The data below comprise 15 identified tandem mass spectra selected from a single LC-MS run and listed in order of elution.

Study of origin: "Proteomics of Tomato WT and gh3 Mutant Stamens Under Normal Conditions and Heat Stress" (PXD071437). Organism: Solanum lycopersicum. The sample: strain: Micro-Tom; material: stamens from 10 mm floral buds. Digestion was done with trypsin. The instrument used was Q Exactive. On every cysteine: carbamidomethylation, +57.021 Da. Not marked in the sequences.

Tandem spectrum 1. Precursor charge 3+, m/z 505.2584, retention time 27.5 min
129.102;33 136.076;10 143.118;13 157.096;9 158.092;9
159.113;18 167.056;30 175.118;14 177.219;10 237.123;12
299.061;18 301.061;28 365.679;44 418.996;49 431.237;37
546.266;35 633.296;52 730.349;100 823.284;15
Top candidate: IQDKEGIPSDQQR
ID confidence: probable, 90%
Mods: none
Molecular formula: C62H104N20O24
Theoretical neutral mass: 1512.7532 Da
Precursor neutral mass: 1512.753 Da
Peak identities: 158.092 -> y1-NH3; 175.118 -> y1; 365.679 -> y6++; 431.237 -> y3; 546.266 -> y4; 633.296 -> y5; 730.349 -> y6

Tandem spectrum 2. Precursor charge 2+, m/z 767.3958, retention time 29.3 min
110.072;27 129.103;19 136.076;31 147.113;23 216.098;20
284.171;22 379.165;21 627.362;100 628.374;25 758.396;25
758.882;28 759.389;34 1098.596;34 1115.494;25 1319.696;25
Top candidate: QSGYGGQTKPVFHK
ID confidence: probable, 90%
Mods: none
Molecular formula: C69H104N20O20
Theoretical neutral mass: 1532.7736 Da
Precursor neutral mass: 1532.777 Da
Peak identities: 110.072 -> H immonium; 129.103 -> y1-H2O; 136.076 -> Y immonium; 147.113 -> y1; 216.098 -> b2; 284.171 -> y2; 627.362 -> y5; 758.882 -> p-NH3++; 759.389 -> p-NH3++ 13C; 1098.596 -> y10

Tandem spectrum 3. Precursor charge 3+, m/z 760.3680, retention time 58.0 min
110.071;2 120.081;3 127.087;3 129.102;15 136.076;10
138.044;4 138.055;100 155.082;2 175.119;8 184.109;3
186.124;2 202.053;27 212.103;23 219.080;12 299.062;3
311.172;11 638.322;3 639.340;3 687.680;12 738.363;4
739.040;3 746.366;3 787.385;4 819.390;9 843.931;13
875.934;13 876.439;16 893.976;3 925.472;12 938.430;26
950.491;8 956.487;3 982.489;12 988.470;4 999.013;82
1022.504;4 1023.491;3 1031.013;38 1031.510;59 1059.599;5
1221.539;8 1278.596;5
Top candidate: AM[+15.9949]PNVLM[+15.9949]LRPADGNETAGAYR
ID confidence: probable, 90%
Mods: oxidation on M2 and oxidation on M7
Molecular formula: C95H155N29O32S2
Theoretical neutral mass: 2278.0834 Da
Precursor neutral mass: 2278.082 Da
Peak identities: 136.076 -> Y immonium; 155.082 -> b2-CH4SO; 175.119 -> y1; 219.080 -> b2; 311.172 -> internal PNV; 638.322 -> y6; 687.680 -> y19+++; 739.040 -> p-CH4SO+++; 819.390 -> y15++; 843.931 -> y16-CH4SO++; 875.934 -> y16++; 876.439 -> y16++ 13C; 925.472 -> y17++; 938.430 -> y9; 950.491 -> y18-CH4SO++; 982.489 -> y18++; 999.013 -> y19-CH4SO++; 1022.504 -> y19-NH3++; 1031.013 -> y19++; 1031.510 -> y19++ 13C; 1221.539 -> y12

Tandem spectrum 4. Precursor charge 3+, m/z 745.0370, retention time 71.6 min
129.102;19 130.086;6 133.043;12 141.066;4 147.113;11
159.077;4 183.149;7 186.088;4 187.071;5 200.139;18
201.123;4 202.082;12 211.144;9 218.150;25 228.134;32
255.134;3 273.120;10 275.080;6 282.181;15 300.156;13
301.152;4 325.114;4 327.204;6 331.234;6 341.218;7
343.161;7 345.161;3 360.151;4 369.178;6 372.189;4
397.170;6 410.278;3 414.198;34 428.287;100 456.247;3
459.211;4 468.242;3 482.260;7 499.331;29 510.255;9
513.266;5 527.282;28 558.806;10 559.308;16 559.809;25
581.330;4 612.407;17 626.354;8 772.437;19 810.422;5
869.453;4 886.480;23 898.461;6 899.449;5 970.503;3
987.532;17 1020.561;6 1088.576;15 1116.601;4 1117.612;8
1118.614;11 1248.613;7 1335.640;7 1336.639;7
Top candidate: ADINIVSNASCTTNCLAPLAK
ID confidence: confident, 99%
Mods: only the fixed ones
Molecular formula: C92H157N27O33S2
Theoretical neutral mass: 2232.0879 Da
Precursor neutral mass: 2232.089 Da
Peak identities: 129.102 -> y1-H2O; 130.086 -> y1-NH3; 133.043 -> C(cam) immonium; 147.113 -> y1; 159.077 -> a2; 183.149 -> internal PL-CO; 186.088 -> internal NA; 187.071 -> b2; 200.139 -> y2-H2O; 201.123 -> y2-NH3; 202.082 -> internal SN; 211.144 -> internal PL; 218.150 -> y2; 228.134 -> internal IN; 273.120 -> internal SNA; 275.080 -> internal NC; 282.181 -> internal LAP; 300.156 -> b3; 301.152 -> internal VSN; 327.204 -> internal NIV; 331.234 -> y3; 341.218 -> internal INI; 343.161 -> internal DIN; 345.161 -> internal CLA; 360.151 -> internal SNAS; 372.189 -> internal VSNA; 397.170 -> b4-NH3; 410.278 -> y4-H2O; 414.198 -> b4; 428.287 -> y4; 456.247 -> internal DINI; 510.255 -> b5-NH3; 527.282 -> b5; 612.407 -> y6; 626.354 -> b6; 772.437 -> y7; 869.453 -> y8-NH3; 886.480 -> y8; 898.461 -> b9; 970.503 -> y9-NH3; 987.532 -> y9; 1088.576 -> y10; 1248.613 -> y11; 1335.640 -> y12; 1336.639 -> y12 13C

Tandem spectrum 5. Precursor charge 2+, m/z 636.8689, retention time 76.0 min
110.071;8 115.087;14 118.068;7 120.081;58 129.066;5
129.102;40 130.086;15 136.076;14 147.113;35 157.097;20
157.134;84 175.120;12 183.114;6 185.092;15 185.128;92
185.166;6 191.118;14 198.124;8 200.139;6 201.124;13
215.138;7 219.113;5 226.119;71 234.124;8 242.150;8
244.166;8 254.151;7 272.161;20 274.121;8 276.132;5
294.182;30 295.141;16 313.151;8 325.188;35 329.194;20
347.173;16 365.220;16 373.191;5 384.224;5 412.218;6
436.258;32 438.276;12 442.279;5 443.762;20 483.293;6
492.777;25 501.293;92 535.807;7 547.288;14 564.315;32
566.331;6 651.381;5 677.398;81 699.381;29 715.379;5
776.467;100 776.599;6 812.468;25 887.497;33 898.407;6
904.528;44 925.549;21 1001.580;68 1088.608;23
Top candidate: ALSPQVLQAAFK
ID confidence: confident, 99%
Mods: none
Molecular formula: C59H97N15O16
Theoretical neutral mass: 1271.7238 Da
Precursor neutral mass: 1271.723 Da
Peak identities: 120.081 -> F immonium; 129.102 -> y1-H2O; 130.086 -> y1-NH3; 147.113 -> y1; 157.097 -> internal SP-CO; 157.134 -> a2; 183.114 -> internal LS-H2O; 185.092 -> internal SP; 185.128 -> b2; 191.118 -> internal AF-CO; 198.124 -> internal PQ-CO; 201.124 -> internal LS; 219.113 -> internal AF; 226.119 -> internal PQ; 242.150 -> internal LQ; 244.166 -> a3; 254.151 -> b3-H2O; 272.161 -> b3; 294.182 -> y2; 295.141 -> internal SPQ-H2O; 313.151 -> internal SPQ; 325.188 -> internal PQV; 365.220 -> y3; 384.224 -> internal LQAA; 412.218 -> internal SPQV; 436.258 -> y4; 492.777 -> y9-NH3++; 501.293 -> y9++; 535.807 -> y10-H2O++; 547.288 -> y5-NH3; 564.315 -> y5; 566.331 -> internal PQVLQ; 677.398 -> y6; 776.467 -> y7; 887.497 -> y8-NH3; 904.528 -> y8; 1001.580 -> y9; 1088.608 -> y10

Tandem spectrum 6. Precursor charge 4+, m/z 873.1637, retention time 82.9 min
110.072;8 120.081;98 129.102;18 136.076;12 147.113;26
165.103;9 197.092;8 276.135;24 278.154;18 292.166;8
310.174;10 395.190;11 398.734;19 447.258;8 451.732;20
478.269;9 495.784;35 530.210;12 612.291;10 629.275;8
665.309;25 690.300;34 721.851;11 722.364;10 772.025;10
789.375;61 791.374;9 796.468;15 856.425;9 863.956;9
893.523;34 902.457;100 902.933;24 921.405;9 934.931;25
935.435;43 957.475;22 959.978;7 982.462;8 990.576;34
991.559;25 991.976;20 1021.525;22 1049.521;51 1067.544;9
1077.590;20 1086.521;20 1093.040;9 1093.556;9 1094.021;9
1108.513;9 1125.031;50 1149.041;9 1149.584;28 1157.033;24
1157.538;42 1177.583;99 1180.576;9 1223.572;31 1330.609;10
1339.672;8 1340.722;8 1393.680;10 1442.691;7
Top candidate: FRCPEVLFQPSM[+15.9949]IGM[+15.9949]EAAGIHETTYNSIMK
ID confidence: confident, 99%
Mods: oxidation on M12 and oxidation on M15
Molecular formula: C152H237N39O47S4
Theoretical neutral mass: 3488.6237 Da
Precursor neutral mass: 3488.626 Da
Peak identities: 110.072 -> H immonium; 120.081 -> F immonium; 129.102 -> y1-H2O; 136.076 -> Y immonium; 147.113 -> y1; 276.135 -> internal FQ; 278.154 -> y2; 395.190 -> b6++; 451.732 -> b7++; 478.269 -> y4; 612.291 -> y10++; 690.300 -> b5; 789.375 -> b6; 856.425 -> y7; 902.457 -> b7; 902.933 -> y17-CH4SO++; 934.931 -> y17++; 935.435 -> y17++ 13C; 957.475 -> y8; 982.462 -> y18-H2O++; 1021.525 -> a8; 1049.521 -> b8; 1086.521 -> y9; 1108.513 -> y20++; 1125.031 -> b20-H2O++; 1149.584 -> a9; 1157.033 -> y21++; 1157.538 -> y21++ 13C; 1177.583 -> b9; 1223.572 -> y10; 1393.680 -> y12

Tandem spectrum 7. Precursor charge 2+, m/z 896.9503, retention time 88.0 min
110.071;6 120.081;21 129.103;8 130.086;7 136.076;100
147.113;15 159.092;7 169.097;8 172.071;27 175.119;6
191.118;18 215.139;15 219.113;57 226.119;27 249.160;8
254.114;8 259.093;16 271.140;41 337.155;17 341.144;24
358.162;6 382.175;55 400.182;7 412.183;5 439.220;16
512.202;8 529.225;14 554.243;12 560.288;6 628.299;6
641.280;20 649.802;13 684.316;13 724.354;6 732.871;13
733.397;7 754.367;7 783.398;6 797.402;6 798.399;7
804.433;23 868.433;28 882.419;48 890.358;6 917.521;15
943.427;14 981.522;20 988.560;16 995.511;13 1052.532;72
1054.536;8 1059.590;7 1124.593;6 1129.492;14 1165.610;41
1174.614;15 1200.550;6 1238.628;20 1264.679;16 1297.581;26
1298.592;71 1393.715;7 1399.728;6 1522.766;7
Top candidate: NGVEEVLGLGALSDYEK
ID confidence: confident, 99%
Mods: none
Molecular formula: C78H125N19O29
Theoretical neutral mass: 1791.8891 Da
Precursor neutral mass: 1791.886 Da
Peak identities: 129.103 -> y1-H2O; 130.086 -> y1-NH3; 136.076 -> Y immonium; 147.113 -> y1; 172.071 -> b2; 254.114 -> b3-NH3; 259.093 -> internal EE; 271.140 -> b3; 358.162 -> internal VEE; 382.175 -> b4-H2O; 400.182 -> b4; 439.220 -> y3; 512.202 -> b5-NH3; 529.225 -> b5; 554.243 -> y4; 628.299 -> b6; 641.280 -> y5; 724.354 -> b7-NH3; 754.367 -> y6; 798.399 -> b8; 882.419 -> y8; 995.511 -> y9; 1052.532 -> y10; 1165.610 -> y11; 1264.679 -> y12; 1393.715 -> y13; 1522.766 -> y14

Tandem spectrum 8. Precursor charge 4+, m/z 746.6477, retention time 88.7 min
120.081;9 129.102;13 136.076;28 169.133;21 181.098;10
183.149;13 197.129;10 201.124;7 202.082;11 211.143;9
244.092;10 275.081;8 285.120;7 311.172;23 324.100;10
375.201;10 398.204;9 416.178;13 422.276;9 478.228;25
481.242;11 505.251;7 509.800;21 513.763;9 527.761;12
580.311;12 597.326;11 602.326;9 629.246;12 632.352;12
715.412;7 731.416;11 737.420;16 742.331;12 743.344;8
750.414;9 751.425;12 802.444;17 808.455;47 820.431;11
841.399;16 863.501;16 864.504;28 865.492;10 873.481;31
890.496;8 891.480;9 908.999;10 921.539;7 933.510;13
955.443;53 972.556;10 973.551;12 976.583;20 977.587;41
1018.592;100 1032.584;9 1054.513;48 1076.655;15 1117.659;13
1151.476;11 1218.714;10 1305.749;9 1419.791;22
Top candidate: YCPHALVNVISNPVNSTVPIASEVFKK
ID confidence: confident, 99%
Mods: only the fixed ones
Molecular formula: C135H215N35O39S
Theoretical neutral mass: 2982.5637 Da
Precursor neutral mass: 2982.562 Da
Peak identities: 120.081 -> F immonium; 129.102 -> y1-H2O; 136.076 -> Y immonium; 169.133 -> internal PV-CO; 183.149 -> internal PI-CO; 197.129 -> internal PV; 201.124 -> internal IS; 202.082 -> internal SN; 211.143 -> internal PI; 311.172 -> internal NPV; 324.100 -> b2; 398.204 -> internal SNPV; 422.276 -> y3; 478.228 -> b8++; 509.800 -> y9++; 527.761 -> b9++; 597.326 -> internal PIASEV; 629.246 -> b5; 632.352 -> internal PHALVN; 737.420 -> y6; 742.331 -> b6; 751.425 -> y14-NH3++; 808.455 -> y7; 841.399 -> b7; 908.999 -> y17++; 921.539 -> y8; 955.443 -> b8; 1018.592 -> y9; 1054.513 -> b9; 1117.659 -> y10; 1218.714 -> y11; 1305.749 -> y12; 1419.791 -> y13
Likely also present: CNAGLSFTNADLVASLNLNNK/3 at m/z 746.04, with 275.081 -> b2; 375.201 -> y3; 602.326 -> y5; 715.412 -> y6; 802.444 -> y7; 873.481 -> y8; 1151.476 -> b11

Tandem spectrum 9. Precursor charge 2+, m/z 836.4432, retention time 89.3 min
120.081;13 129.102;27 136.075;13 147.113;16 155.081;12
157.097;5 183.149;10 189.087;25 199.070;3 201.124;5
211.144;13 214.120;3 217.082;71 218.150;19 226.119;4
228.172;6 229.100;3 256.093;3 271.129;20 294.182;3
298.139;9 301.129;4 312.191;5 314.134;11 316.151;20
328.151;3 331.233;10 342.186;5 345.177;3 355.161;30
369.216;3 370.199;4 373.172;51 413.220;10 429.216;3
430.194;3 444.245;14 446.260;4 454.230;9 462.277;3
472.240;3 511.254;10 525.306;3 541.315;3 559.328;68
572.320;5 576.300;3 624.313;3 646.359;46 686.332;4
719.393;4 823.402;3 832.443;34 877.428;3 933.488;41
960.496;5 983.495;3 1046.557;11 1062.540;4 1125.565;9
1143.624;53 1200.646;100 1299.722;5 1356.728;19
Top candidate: SEVGVGPLTWSPMLAK
ID confidence: confident, 99%
Mods: none
Molecular formula: C76H122N18O22S
Theoretical neutral mass: 1670.8702 Da
Precursor neutral mass: 1670.872 Da
Peak identities: 129.102 -> y1-H2O; 147.113 -> y1; 155.081 -> internal GP; 157.097 -> internal VG; 183.149 -> internal PL-CO; 189.087 -> a2; 199.070 -> b2-H2O; 201.124 -> y2-NH3; 211.144 -> internal PL; 214.120 -> internal GVG; 217.082 -> b2; 218.150 -> y2; 229.100 -> internal PM; 294.182 -> internal PLT-H2O; 298.139 -> b3-H2O; 312.191 -> internal PLT; 316.151 -> b3; 331.233 -> y3; 342.186 -> internal PML; 345.177 -> a4; 355.161 -> b4-H2O; 369.216 -> internal GPLT; 373.172 -> b4; 413.220 -> internal PMLA; 429.216 -> internal SPML; 444.245 -> a5; 454.230 -> b5-H2O; 462.277 -> y4; 472.240 -> b5; 511.254 -> b6-H2O; 559.328 -> y5; 572.320 -> y10++; 646.359 -> y6; 719.393 -> y14-H2O++; 832.443 -> y7; 933.488 -> y8; 1143.624 -> y10; 1200.646 -> y11; 1299.722 -> y12; 1356.728 -> y13

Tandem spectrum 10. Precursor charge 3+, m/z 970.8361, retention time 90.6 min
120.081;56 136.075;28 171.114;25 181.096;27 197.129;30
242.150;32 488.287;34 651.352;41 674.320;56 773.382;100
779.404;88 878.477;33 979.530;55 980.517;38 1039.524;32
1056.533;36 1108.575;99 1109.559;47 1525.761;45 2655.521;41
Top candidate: LQM[+15.9949]GEVVSTIPTIGFNVETVQYNNIK
ID confidence: probable, 90%
Mods: oxidation on M3
Molecular formula: C129H208N32O42S
Theoretical neutral mass: 2909.4845 Da
Precursor neutral mass: 2909.486 Da
Peak identities: 120.081 -> F immonium; 136.075 -> Y immonium; 171.114 -> internal IG; 242.150 -> b2; 488.287 -> y4; 651.352 -> y5; 674.320 -> b6; 773.382 -> b7; 779.404 -> y6; 878.477 -> y7; 979.530 -> y8; 1056.533 -> b10-H2O; 1108.575 -> y9; 1525.761 -> y13

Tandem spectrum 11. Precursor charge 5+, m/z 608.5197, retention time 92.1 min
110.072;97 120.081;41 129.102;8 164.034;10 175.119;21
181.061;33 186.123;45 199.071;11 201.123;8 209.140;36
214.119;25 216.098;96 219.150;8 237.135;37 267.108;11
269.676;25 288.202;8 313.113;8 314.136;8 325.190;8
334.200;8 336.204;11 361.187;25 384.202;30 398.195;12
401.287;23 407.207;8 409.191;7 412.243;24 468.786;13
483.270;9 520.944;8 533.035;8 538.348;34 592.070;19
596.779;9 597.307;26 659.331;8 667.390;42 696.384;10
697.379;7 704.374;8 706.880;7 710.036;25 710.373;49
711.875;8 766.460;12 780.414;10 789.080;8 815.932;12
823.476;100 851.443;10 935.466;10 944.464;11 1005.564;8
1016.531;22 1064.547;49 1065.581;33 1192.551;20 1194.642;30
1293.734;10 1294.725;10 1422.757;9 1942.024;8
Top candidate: SQNVFVHVPSEIAAHEVEEIGVEHLLR
ID confidence: confident, 99%
Mods: none
Molecular formula: C135H212N38O42
Theoretical neutral mass: 3037.5621 Da
Precursor neutral mass: 3037.562 Da
Peak identities: 110.072 -> H immonium; 120.081 -> F immonium; 175.119 -> y1; 186.123 -> internal NV-CO; 199.071 -> b2-NH3; 209.140 -> internal VH-CO; 214.119 -> internal NV; 216.098 -> b2; 237.135 -> internal VH; 267.108 -> internal HE; 269.676 -> y4++; 288.202 -> y2; 313.113 -> b3-NH3; 314.136 -> internal PSE; 325.190 -> y5-H2O++; 334.200 -> y5++; 336.204 -> internal VHV; 361.187 -> internal NVF; 384.202 -> internal FVH; 398.195 -> b7-NH3++; 401.287 -> y3; 412.243 -> y7++; 468.786 -> y8++; 483.270 -> internal VFVH; 538.348 -> y4; 667.390 -> y5; 710.036 -> y19+++; 710.373 -> y19+++ 13C; 711.875 -> y12++; 766.460 -> y6; 780.414 -> y13++; 815.932 -> y14++; 823.476 -> y7; 851.443 -> y15++; 1064.547 -> y19++; 1194.642 -> y10; 1293.734 -> y11; 1422.757 -> y12

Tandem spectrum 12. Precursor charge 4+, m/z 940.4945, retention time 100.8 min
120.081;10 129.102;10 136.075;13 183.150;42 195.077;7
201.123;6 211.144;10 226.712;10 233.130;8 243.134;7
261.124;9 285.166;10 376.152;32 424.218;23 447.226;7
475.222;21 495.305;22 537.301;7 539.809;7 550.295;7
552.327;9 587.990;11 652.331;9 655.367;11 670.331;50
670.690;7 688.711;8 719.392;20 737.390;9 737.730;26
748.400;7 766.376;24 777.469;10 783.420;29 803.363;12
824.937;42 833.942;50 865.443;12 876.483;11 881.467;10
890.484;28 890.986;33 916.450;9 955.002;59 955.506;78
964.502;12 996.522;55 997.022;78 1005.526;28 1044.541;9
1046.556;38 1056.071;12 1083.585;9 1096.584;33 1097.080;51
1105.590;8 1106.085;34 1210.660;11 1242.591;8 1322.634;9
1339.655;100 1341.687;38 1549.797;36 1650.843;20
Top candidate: RQPLGPKPGFMVEGATLETVTPIPYDVVNDLKGGY
ID confidence: confident, 99%
Mods: none
Molecular formula: C171H268N42O51S
Theoretical neutral mass: 3757.9389 Da
Precursor neutral mass: 3757.949 Da
Peak identities: 120.081 -> F immonium; 136.075 -> Y immonium; 183.150 -> internal PL-CO; 201.123 -> internal TV; 211.144 -> internal PL; 233.130 -> internal PY-CO; 243.134 -> internal LE; 261.124 -> internal PY; 285.166 -> b2; 376.152 -> internal PYD; 424.218 -> y4; 475.222 -> internal PYDV; 495.305 -> b4; 537.301 -> y5; 539.809 -> b10++; 552.327 -> b5; 652.331 -> y6; 670.331 -> y12++; 670.690 -> b19+++; 719.392 -> b13++; 737.390 -> b21+++; 766.376 -> y7; 777.469 -> b7; 783.420 -> b15++; 824.937 -> b16-H2O++; 833.942 -> b16++; 865.443 -> y8; 881.467 -> b17-H2O++; 890.484 -> b17++; 890.986 -> b17++ 13C; 955.002 -> b18++; 955.506 -> b18++ 13C; 964.502 -> y9; 996.522 -> b19-H2O++; 997.022 -> b19-NH3++; 1005.526 -> b19++; 1046.556 -> b20-NH3++; 1096.584 -> b21-H2O++; 1097.080 -> b21-NH3++; 1105.590 -> b21++; 1210.660 -> b23++; 1242.591 -> y11; 1322.634 -> y12-NH3; 1339.655 -> y12; 1549.797 -> y14; 1650.843 -> y15

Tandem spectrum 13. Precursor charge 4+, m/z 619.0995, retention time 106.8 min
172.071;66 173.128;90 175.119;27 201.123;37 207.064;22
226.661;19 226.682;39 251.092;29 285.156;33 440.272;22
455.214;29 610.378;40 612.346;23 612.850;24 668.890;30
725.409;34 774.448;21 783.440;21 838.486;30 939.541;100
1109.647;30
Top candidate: SLGNVIDPLEVINGITLDGLHKR
ID confidence: probable, 90%
Mods: none
Molecular formula: C109H185N31O34
Theoretical neutral mass: 2472.3700 Da
Precursor neutral mass: 2472.369 Da
Peak identities: 172.071 -> internal GN; 173.128 -> a2; 175.119 -> y1; 201.123 -> b2; 285.156 -> internal LGN; 440.272 -> y3; 455.214 -> internal DPLE; 610.378 -> y5; 612.346 -> y11++; 612.850 -> y11++ 13C; 668.890 -> y12++; 725.409 -> y6; 838.486 -> y7; 939.541 -> y8; 1109.647 -> y10

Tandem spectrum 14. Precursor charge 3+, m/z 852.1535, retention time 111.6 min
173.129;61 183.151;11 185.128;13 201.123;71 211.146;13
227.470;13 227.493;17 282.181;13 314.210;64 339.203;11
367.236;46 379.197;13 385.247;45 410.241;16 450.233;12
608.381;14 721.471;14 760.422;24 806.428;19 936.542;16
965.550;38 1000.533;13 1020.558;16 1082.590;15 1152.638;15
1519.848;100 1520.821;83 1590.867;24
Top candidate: SLLALQGPLAAPVLQYLTKDDLSK
ID confidence: probable, 90%
Mods: none
Molecular formula: C117H196N28O35
Theoretical neutral mass: 2553.4418 Da
Precursor neutral mass: 2553.439 Da
Peak identities: 173.129 -> a2; 183.151 -> internal PL-CO; 185.128 -> internal LA; 201.123 -> b2; 211.146 -> internal PL; 282.181 -> internal PLA; 314.210 -> b3; 339.203 -> internal GPLA; 367.236 -> b4-H2O; 385.247 -> b4; 608.381 -> b6-H2O; 760.422 -> y13++; 806.428 -> y7; 936.542 -> y17++; 1020.558 -> y19-NH3++; 1082.590 -> y9; 1152.638 -> b22-NH3++; 1519.848 -> y13; 1590.867 -> y14

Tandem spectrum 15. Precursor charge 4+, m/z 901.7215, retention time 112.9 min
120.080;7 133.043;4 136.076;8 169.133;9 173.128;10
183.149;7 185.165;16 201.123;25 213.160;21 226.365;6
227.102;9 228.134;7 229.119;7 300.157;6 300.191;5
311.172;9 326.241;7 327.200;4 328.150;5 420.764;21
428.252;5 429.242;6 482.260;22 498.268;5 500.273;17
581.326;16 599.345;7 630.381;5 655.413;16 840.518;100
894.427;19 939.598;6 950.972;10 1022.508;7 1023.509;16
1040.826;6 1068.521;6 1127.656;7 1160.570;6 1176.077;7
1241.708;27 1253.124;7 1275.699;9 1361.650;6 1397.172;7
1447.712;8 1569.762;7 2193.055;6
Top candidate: SLVEAVADNCPDAFIHIISNPVNSTVPIAAEVLK
ID confidence: probable, 90%
Mods: only the fixed ones
Molecular formula: C160H259N41O51S
Theoretical neutral mass: 3602.8654 Da
Precursor neutral mass: 3602.857 Da
Peak identities: 120.080 -> F immonium; 133.043 -> C(cam) immonium; 173.128 -> a2; 185.165 -> internal LV-CO; 201.123 -> b2; 213.160 -> internal LV; 229.119 -> internal VE; 300.157 -> internal VEA; 300.191 -> b3; 311.172 -> internal NPV; 420.764 -> y8++; 428.252 -> internal IISN; 482.260 -> b5-H2O; 500.273 -> b5; 581.326 -> b6-H2O; 599.345 -> b6; 630.381 -> y6; 840.518 -> y8; 939.598 -> y9; 1127.656 -> y11; 1241.708 -> y12